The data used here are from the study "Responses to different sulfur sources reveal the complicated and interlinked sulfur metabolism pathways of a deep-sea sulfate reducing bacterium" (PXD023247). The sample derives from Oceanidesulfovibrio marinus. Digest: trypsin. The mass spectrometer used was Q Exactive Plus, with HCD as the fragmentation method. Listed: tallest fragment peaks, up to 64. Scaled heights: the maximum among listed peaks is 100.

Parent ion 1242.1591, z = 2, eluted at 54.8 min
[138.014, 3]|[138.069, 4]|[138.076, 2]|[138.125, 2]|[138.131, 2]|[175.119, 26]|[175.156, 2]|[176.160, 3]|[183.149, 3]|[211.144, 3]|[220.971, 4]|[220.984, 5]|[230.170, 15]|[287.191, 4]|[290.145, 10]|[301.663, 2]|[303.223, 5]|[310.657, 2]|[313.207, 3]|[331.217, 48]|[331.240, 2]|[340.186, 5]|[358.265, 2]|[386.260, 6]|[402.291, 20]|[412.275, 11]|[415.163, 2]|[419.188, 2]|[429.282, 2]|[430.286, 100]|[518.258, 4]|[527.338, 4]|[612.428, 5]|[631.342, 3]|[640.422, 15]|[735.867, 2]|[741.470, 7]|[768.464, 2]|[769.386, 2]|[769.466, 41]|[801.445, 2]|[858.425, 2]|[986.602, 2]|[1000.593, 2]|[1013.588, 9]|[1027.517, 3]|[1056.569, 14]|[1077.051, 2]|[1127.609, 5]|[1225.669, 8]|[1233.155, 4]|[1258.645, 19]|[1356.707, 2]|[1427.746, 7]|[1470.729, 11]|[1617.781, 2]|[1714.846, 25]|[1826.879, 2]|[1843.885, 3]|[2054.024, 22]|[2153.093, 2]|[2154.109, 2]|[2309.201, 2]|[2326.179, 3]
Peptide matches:
1) [TMT6plex]-TVPIEPFPDMAPGTGIIVEDR (very strong, 99%)
Precursor error: +2.3 ppm | Source protein: Uncharacterized protein (DQK91_06460, A0A6P1ZJQ5) | Organism: Oceanidesulfovibrio marinus | Precursor neutral mass: 2482.304 Da | Residues the ladder does not order: P8-D9, P12-T14, G15-I16
Peak annotations: 175.119 y1+; 183.149 int. PI-CO; 211.144 int. PI; 230.170 whole tag; 290.145 y2+; 303.223 a1+; 331.217 b1+; 340.186 int. PIE; 402.291 a2+; 412.275 b2-H2O+; 415.163 int. PDMA; 419.188 y3+; 430.286 b2+; 518.258 y4+; 527.338 b3+; 612.428 a4+; 631.342 y5+; 640.422 b4+; 735.867 y14++; 741.470 a5+; 769.466 b5+; 801.445 y7+; 1013.588 b7+; 1027.517 y19++; 1056.569 y10+; 1077.051 y20++; 1127.609 y11+; 1225.669 b9+; 1233.155 prec-H2O++; 1258.645 y12+; 1356.707 b10+; 1427.746 b11+; 1470.729 y14+; 1617.781 y15+; 1714.846 y16+; 1843.885 y17+; 2054.024 y19+; 2153.093 y20+; 2154.109 y20+ isotope; 2309.201 b20+